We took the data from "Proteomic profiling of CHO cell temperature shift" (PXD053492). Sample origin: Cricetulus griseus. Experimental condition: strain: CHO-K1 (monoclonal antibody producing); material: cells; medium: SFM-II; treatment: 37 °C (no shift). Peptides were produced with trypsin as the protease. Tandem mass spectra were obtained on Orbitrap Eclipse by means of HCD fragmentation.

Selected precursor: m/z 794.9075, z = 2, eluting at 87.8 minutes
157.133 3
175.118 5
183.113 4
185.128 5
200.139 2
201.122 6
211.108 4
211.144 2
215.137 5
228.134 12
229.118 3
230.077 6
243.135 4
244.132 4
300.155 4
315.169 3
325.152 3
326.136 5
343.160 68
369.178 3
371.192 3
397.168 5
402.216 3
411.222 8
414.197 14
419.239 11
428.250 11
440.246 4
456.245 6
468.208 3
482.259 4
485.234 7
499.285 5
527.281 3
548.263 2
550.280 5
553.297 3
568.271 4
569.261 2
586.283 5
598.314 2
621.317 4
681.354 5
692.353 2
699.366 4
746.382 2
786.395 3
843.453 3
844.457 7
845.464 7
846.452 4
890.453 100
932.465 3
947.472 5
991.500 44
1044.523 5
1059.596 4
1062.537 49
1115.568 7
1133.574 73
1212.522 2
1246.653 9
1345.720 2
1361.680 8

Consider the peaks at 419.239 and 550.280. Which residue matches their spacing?
They sit 131.041 apart, and that matches methionine (M) (residue mass 131.040).

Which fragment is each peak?
mz,ion
175.118,y1 +R
419.239,y3 +PF
550.280,y4 +M
621.317,y5 +A
692.353,y6 +A
890.453,y8 +PT
991.500,y9 +T
1062.537,y10 +A
1133.574,y11 +A
1246.653,y12 +I
1361.680,y13 +D
228.134,b2 +LN
343.160,b3 +D
456.245,b4 +I
527.281,b5 +A
598.314,b6 +A
699.366,b7 +T
402.216,y3-17
1044.523,y10-18
1115.568,y11-18
211.108,b2-17
325.152,b3-18
326.136,b3-17
200.139,a2
315.169,a3
428.250,a4
499.285,a5
786.395,prec-17(2+)
157.133,int IA-28
185.128,int IA
201.122,int DI-28
229.118,int DI
230.077,int ND
300.155,int DIA
371.192,int DIAA
414.197,int NDIA

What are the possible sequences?
  LNDIAATPTAAMPFR (near certain)

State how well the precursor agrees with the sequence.
Calculated m/z 794.9112 implies an error of -4.7 ppm.

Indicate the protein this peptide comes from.
Fatty acid synthase (Fasn, G3GXD7), residues 454 to 468; it is shared, with other genes numbering 1.